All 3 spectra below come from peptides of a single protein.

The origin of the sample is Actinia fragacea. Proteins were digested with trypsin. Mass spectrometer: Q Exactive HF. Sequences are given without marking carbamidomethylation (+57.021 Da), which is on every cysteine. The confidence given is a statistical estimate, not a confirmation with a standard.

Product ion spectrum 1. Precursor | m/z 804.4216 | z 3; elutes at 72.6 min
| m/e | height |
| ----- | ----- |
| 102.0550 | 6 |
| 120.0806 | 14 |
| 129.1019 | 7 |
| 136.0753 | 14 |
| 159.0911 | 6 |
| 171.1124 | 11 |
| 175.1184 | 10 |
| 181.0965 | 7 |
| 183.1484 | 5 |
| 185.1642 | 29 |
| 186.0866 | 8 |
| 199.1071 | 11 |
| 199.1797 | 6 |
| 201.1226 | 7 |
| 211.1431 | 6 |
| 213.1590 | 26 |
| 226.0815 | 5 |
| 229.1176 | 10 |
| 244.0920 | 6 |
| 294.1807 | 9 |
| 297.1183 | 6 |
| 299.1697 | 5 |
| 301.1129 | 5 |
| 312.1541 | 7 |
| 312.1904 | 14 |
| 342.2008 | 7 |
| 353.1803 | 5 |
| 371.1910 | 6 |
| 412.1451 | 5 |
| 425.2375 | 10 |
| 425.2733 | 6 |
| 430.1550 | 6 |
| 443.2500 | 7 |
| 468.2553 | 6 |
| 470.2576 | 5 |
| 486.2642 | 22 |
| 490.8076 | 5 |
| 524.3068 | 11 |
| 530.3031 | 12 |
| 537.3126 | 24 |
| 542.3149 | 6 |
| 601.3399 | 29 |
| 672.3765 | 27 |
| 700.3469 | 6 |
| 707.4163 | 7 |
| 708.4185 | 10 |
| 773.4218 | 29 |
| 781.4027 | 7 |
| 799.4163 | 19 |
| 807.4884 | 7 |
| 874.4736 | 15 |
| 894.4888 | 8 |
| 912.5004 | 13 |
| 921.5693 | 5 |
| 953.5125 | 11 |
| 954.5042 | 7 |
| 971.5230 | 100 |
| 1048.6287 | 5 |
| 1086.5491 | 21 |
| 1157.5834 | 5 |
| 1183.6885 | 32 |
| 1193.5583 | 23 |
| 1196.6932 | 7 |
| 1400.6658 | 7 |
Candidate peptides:
#1 IVETVEQLVENADPTTAANLQR 0.99
Explained peaks: 971.5230 is y9; 185.1642 is a2; 601.3399 is y5; 773.4218 is y7; 672.3765 is y6; 213.1590 is b2; 486.2642 is y9(2+); 1086.5491 is y10; 799.4163 is b7; 874.4736 is y8; 912.5004 is b8; 530.3031 is y4; 953.5125 is y9-H2O; 199.1071 is int PT; 524.3068 is b5-H2O; 171.1124 is int PT-CO; 175.1184 is y1; 229.1176 is int VE; 425.2375 is b4-H2O; 186.0866 is int NA; 894.4888 is b8-H2O; 443.2500 is b4; 1400.6658 is y13; 342.2008 is b3; 181.0965 is int PT-H2O; 781.4027 is b7-H2O; 201.1226 is int TV; 954.5042 is y9-NH3; 102.0550 is imm(E); 244.0920 is int EN; 371.1910 is int EQL; 430.1550 is int ENAD; 542.3149 is b5; 353.1803 is int EQL-H2O; 470.2576 is int VEQL; 1157.5834 is y11; 299.1697 is int ANL; 301.1129 is int NAD; 226.0815 is int EN-H2O

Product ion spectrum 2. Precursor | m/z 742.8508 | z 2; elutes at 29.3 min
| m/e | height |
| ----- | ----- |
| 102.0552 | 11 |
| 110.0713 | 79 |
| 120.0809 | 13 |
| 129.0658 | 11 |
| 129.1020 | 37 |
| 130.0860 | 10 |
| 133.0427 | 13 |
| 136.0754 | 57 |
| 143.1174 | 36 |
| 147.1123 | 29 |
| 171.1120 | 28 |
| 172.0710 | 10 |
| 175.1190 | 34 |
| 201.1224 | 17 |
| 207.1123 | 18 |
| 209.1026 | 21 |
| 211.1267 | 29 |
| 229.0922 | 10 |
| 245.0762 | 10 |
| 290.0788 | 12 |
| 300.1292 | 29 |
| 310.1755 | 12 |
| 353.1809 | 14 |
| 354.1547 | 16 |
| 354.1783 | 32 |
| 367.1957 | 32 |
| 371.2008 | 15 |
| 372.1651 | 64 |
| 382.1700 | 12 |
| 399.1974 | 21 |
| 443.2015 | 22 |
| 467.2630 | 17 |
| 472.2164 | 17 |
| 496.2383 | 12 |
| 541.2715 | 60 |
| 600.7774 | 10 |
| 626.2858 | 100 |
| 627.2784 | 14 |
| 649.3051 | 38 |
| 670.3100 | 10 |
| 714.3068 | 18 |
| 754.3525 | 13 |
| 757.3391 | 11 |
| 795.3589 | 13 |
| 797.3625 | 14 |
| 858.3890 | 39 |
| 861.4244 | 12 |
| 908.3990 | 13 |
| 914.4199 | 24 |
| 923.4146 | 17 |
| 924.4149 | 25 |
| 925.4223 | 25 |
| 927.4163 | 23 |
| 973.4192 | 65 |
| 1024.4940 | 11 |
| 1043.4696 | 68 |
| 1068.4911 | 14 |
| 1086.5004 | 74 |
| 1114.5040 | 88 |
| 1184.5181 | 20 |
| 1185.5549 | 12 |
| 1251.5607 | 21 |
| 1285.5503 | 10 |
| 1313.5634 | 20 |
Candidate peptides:
#1 AGGNVLDTSEPGPDR 0.99
Explained peaks: 1086.5004 is y10; 973.4192 is y9; 541.2715 is y5; 858.3890 is y8; 175.1190 is y1; 300.1292 is b4; 927.4163 is b10-NH3; 399.1974 is b5; 371.2008 is a5; 1068.4911 is y10-H2O; 1185.5549 is y11; 382.1700 is b5-NH3; 129.0658 is b2; 102.0552 is imm(E); 757.3391 is y7; 229.0922 is int GGN; 670.3100 is y6

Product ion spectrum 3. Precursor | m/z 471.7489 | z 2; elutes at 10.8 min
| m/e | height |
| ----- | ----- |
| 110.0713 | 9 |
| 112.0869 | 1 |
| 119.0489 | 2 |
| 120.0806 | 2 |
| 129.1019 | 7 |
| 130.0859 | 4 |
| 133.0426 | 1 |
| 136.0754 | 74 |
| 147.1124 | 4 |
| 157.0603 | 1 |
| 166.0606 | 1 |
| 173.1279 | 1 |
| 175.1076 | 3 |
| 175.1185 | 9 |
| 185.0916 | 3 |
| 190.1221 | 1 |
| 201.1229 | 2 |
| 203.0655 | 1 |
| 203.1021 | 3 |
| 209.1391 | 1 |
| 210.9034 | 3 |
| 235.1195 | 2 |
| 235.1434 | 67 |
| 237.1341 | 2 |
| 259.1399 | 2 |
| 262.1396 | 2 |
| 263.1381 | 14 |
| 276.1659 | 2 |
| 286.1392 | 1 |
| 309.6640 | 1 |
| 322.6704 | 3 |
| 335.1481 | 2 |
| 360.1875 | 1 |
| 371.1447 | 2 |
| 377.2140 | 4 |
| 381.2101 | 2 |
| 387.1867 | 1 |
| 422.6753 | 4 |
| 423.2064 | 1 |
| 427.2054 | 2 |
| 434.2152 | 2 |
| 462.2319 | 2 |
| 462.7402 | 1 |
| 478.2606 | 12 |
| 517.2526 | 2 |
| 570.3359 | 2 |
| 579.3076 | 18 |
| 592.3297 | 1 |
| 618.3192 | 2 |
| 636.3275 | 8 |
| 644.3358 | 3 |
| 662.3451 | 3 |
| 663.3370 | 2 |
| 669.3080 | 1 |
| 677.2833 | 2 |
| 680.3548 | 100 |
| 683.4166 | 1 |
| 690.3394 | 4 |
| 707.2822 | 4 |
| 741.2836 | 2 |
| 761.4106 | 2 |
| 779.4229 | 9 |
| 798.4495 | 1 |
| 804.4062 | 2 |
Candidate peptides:
#1 YVTTTTTR 0.99
Explained peaks: 680.3548 is y6; 136.0754 is imm(Y); 235.1434 is a2; 579.3076 is y5; 263.1381 is b2; 478.2606 is y4; 779.4229 is y7; 175.1185 is y1; 377.2140 is y3; 185.0916 is int TT-H2O; 662.3451 is y6-H2O; 175.1076 is int TT-CO; 203.1021 is int TT; 381.2101 is y7-H2O(2+); 761.4106 is y7-H2O; 201.1229 is int VT; 276.1659 is y2; 259.1399 is y2-NH3; 173.1279 is int VT-CO; 462.7402 is prec-H2O(2+); 112.0869 is imm(R-NH3); 360.1875 is y3-NH3

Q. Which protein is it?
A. Nesprin-1-like (LOC116308019, A0A6P8J3K3, Actinia tenebrosa).